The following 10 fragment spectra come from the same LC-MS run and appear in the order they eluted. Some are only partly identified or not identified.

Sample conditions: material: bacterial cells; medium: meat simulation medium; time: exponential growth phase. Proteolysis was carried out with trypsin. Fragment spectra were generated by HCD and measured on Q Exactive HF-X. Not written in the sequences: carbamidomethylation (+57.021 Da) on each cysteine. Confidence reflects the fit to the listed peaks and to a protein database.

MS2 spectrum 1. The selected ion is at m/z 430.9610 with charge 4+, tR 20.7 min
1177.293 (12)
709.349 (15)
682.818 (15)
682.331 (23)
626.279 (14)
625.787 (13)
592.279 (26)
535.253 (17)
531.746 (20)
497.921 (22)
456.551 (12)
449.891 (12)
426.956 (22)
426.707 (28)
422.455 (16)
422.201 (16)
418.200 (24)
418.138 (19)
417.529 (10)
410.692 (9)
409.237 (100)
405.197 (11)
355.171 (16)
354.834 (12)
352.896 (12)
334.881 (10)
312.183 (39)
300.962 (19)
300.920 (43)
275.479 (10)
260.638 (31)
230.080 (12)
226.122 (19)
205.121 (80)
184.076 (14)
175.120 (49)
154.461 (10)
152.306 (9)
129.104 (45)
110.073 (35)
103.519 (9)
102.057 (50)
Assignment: NDKLSTHSEGNEPHR, probability 0.99
Protein match: RNA-binding protein KhpB (jag, A0AAW9K8E4) | Residues: 220-234 | Organism: Carnobacterium maltaromaticum | Precursor neutral mass: 1719.815 Da
Peak identities: E immonium 102.057, H immonium 110.073, y1 175.120, y3++ 205.121, b2 230.080, y4-H2O++ 260.638, y2 312.183, y9+++ 354.834, y3 409.237, y7-H2O++ 410.692, y11+++ 417.529, p-NH3++++ 426.707, p-NH3++++ 13C 426.956, y13+++ 497.921, y9++ 531.746, b10++ 535.253, b11++ 592.279, y11++ 625.787, y12++ 682.331, y6 709.349

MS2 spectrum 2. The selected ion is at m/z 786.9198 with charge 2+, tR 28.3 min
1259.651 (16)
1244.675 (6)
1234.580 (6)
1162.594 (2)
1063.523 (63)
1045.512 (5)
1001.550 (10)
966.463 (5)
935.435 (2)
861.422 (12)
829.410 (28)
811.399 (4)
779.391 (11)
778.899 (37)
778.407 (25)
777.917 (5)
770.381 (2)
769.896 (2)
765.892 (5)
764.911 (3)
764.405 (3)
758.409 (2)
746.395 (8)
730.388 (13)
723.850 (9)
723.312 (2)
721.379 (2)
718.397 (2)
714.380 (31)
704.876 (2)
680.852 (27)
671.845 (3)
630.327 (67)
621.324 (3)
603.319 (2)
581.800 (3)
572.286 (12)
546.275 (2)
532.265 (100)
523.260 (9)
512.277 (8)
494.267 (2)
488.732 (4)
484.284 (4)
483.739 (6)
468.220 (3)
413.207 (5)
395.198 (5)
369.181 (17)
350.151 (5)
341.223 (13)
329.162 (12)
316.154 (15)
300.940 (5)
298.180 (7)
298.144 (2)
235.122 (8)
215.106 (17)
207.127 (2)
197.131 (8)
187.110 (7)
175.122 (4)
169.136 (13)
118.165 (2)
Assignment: RGDKDTALANENIR, probability 0.60
Precursor neutral mass: 1571.825 Da
Peak identities: y1 175.122, b3 329.162, b5 572.286, y12-NH3++ 671.845, p-H2O++ 777.917, p-NH3++ 778.407, y9 1001.550, y11 1244.675

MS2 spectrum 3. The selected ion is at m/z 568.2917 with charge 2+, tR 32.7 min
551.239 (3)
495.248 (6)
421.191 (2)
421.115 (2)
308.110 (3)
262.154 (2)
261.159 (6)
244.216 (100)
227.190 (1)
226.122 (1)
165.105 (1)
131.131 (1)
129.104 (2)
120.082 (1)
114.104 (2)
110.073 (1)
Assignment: NKDQAMGMLK, probability 0.60
Precursor neutral mass: 1134.569 Da
Peak identities: b2-NH3 226.122

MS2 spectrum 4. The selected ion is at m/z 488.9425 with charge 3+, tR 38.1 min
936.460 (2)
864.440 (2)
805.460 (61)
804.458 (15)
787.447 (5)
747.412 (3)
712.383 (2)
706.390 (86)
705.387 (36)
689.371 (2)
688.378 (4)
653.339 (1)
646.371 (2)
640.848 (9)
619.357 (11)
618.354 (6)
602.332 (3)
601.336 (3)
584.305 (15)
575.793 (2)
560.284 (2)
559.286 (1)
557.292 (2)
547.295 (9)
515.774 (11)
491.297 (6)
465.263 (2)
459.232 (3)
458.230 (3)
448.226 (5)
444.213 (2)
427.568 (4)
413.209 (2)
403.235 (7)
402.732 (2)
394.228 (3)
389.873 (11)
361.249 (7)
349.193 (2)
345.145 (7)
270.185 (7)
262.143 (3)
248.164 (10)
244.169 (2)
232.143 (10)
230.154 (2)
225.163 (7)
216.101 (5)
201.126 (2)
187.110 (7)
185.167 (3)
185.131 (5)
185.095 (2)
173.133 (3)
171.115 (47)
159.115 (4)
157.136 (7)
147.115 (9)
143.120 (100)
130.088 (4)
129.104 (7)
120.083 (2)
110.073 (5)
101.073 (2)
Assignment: ALIHGLIRDEDGR, probability 0.90
Protein match: Valine--tRNA ligase (valS, A0AAW9KDL0) | Residues: 511-523 | Organism: Carnobacterium maltaromaticum | Precursor neutral mass: 1463.806 Da
Peak identities: H immonium 110.073, a2 157.136, b2 185.131, y2 232.143, y10+++ 389.873, y11+++ 427.568, y12+++ 465.263, y9++ 515.774, y10-NH3++ 575.793, y10++ 584.305, y11++ 640.848

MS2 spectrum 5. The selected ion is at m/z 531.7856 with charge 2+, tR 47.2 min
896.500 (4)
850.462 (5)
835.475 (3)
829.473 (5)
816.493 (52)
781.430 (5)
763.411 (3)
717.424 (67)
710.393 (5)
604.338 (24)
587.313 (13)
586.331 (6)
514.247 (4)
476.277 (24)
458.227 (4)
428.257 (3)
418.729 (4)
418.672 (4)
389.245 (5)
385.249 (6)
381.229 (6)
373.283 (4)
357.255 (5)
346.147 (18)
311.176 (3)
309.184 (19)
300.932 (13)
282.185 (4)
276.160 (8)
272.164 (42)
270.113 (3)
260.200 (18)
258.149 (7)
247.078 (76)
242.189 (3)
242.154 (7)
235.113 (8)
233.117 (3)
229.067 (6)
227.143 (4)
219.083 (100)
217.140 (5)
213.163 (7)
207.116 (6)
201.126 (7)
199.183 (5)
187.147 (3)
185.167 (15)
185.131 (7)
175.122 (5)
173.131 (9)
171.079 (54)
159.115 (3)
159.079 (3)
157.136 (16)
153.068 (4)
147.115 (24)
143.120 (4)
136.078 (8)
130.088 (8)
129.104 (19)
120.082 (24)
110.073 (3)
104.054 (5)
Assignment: DMVLQSLEK, probability 0.99
Precursor neutral mass: 1061.557 Da
Peak identities: M immonium 104.054, y1-H2O 129.104, y1-NH3 130.088, y1 147.115, SL-CO internal 173.131, VL-CO internal 185.167, SL internal 201.126, VL internal 213.163, a2 219.083, b2-H2O 229.067, LQ internal 242.154, b2 247.078, y2-H2O 258.149, y2 276.160, b3 346.147, y3 389.245, VLQS internal 428.257, QSLE internal 458.227, y4 476.277, y5-H2O 586.331, y5-NH3 587.313, y5 604.338, y6 717.424, y7 816.493

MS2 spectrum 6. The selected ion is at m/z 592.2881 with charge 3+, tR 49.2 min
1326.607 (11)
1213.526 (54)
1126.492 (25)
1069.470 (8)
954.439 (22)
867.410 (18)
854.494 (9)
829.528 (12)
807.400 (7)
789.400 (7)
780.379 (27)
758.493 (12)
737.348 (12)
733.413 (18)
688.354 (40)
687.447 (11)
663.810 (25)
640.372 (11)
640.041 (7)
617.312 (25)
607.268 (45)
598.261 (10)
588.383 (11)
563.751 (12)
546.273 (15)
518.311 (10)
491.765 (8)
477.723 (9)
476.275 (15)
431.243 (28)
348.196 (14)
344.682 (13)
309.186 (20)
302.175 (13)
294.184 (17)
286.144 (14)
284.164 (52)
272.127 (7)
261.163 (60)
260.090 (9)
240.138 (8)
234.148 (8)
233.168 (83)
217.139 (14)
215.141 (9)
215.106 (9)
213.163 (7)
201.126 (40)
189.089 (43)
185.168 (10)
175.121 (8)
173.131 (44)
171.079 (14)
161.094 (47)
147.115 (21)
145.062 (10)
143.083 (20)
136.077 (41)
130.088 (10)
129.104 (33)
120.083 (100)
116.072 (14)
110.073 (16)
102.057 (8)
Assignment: TSLFLSGDSSYADHFK, probability 0.99
Protein match: MBL fold metallo-hydrolase (RAK27_10175, A0AAW9JTX6) | Residues: 195-210 | Organism: Carnobacterium maltaromaticum | Precursor neutral mass: 1773.842 Da
Peak identities: H immonium 110.073, F immonium 120.083, y1-H2O 129.104, y1-NH3 130.088, Y immonium 136.077, SG internal 145.062, y1 147.115, a2 161.094, b2-H2O 171.079, SL-CO internal 173.131, b2 189.089, SL internal 201.126, LF-CO internal 233.168, SGD internal 260.090, LF internal 261.163, b3-H2O 284.164, y2 294.184, b3 302.175, SLF internal 348.196, y3 431.243, y8++ 477.723, y4 546.273, y10++ 563.751, y11-H2O++ 598.261, y11++ 607.268, y5 617.312, y12++ 663.810, y13++ 737.348, y6 780.379, y7 867.410, y8 954.439, y9 1069.470, y10 1126.492, y11 1213.526, y12 1326.607

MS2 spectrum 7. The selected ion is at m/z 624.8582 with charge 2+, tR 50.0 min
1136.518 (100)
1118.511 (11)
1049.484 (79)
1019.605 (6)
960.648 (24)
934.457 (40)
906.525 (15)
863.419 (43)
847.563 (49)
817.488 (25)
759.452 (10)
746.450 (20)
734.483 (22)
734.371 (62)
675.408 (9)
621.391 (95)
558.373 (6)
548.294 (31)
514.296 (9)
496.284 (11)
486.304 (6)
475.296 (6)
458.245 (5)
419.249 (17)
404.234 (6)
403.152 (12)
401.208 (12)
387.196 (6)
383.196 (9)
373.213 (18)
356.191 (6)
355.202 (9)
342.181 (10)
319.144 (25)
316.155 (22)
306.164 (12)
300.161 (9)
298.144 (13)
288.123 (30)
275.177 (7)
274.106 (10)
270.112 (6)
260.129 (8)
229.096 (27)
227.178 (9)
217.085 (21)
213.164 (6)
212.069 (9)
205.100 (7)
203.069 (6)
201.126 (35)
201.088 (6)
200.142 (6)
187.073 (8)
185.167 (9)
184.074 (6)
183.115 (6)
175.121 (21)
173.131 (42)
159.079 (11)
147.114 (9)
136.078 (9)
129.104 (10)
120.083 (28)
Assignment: FGNLAASLSIQK, probability 0.90
Precursor neutral mass: 1247.702 Da
Peak identities: F immonium 120.083, y1-H2O 129.104, y1 147.114, b2 205.100, y2 275.177, b3 319.144, y4 475.296, y10-NH3++ 514.296, y6 675.408, y7 746.450, y8 817.488
Looks chimeric with: ISDAEWEIMR, 2+, precursor 625.31. Ions: y1 175.121, b2 201.126, y2 306.164, b3 316.155, b4 387.196, y3 419.249, y4 548.294, y5 734.371, y6 863.419, y7 934.457, y8 1049.484, y9 1136.518

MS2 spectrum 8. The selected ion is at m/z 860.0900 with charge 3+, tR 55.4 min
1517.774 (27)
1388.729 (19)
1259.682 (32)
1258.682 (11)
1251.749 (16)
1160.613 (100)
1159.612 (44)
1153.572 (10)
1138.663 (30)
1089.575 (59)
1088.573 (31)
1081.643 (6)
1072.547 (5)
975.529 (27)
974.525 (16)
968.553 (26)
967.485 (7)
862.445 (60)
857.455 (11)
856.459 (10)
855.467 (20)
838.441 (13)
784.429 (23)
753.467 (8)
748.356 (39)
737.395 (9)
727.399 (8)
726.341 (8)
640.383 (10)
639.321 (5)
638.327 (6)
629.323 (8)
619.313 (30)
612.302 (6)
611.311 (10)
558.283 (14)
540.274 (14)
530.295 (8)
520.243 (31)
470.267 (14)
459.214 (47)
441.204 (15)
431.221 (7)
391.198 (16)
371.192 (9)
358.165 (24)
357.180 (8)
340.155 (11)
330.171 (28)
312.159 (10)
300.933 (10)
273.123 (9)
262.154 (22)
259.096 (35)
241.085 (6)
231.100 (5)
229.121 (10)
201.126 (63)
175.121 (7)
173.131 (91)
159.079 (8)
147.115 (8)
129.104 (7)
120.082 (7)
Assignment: TGNPLMLHELFNDEETGYQEIK, probability 0.90
Protein match: Polysaccharide deacetylase family protein (RAK27_15735, A0AAW9JU72) | Residues: 138-159 | Organism: Carnobacterium maltaromaticum | Precursor neutral mass: 2577.248 Da
Peak identities: F immonium 120.082, y1-H2O 129.104, y1 147.115, b2 159.079, b3 273.123, b7 727.399, y6 737.395, y7 838.441, y8 967.485, b10-H2O 1088.573, y19++ 1153.572
Looks chimeric with: TVEEVANLLEVEESR, 2+, precursor 858.95. Ions: y1 175.121, b2 201.126, y2 262.154, b3 330.171, y3 391.198, b4 459.214, y4 520.243, b5 558.283, y5 619.313, b6 629.323, y6 748.356, b8 856.459, y8 974.525, y10 1159.612, y11 1258.682

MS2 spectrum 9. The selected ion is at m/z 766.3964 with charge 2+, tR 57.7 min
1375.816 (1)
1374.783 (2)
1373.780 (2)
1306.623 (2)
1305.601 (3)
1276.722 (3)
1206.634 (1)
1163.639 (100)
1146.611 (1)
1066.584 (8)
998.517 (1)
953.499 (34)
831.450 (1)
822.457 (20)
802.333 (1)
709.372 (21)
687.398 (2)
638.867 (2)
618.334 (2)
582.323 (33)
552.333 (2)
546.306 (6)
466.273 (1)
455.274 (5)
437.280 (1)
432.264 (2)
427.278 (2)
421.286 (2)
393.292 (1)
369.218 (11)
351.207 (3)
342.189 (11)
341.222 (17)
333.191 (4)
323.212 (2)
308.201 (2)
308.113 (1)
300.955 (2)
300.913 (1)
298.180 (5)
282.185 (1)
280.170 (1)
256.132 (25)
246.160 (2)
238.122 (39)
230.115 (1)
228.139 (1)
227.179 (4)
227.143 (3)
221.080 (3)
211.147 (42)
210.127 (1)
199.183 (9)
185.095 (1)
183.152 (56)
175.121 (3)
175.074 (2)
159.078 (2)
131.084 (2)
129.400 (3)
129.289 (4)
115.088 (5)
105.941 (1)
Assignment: LLSGLFVHDLESSD, probability 0.90
Protein match: DUF1015 family protein (RAK27_00850, A0AAW9JYB5) | Residues: 402-415 | Organism: Carnobacterium maltaromaticum | Precursor neutral mass: 1530.778 Da
Peak identities: a2 199.183, y2 221.080, b2 227.179, y3 308.113, y7 802.333
Looks chimeric with: ASPLPIMIYNVSAR, 2+, precursor 766.43. Ions: b2 159.078, y1 175.121, y2 246.160, b3 256.132, y3 333.191, b4 369.218, y4 432.264, b5 466.273, y5 546.306, y6 709.372, y7 822.457, y8 953.499, y9 1066.584, y10 1163.639, y11 1276.722, y12 1373.780

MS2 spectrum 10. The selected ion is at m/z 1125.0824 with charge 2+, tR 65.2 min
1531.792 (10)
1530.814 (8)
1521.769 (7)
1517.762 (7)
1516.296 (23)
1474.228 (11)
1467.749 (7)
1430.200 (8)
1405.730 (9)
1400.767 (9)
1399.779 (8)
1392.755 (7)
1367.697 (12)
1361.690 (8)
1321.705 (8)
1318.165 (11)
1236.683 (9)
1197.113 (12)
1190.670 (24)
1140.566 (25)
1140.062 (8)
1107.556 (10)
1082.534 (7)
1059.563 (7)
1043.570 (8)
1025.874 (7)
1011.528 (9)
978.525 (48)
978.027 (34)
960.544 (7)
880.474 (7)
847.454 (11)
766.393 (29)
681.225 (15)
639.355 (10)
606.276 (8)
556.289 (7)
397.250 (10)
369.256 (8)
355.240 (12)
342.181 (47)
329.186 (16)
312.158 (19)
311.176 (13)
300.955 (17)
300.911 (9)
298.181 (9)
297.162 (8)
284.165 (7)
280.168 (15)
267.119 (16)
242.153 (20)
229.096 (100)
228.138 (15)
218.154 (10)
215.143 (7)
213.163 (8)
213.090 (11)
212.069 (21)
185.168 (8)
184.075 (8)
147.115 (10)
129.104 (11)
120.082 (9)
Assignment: MYPDVLMYDKLVELTGSFK, probability 0.90
Precursor neutral mass: 2248.150 Da
Peak identities: F immonium 120.082, y1-H2O 129.104, y1 147.115, a2 267.119, b5 606.276, y17++ 978.027, y17++ 13C 978.525, y18++ 1059.563, y12 1399.779, y13 1530.814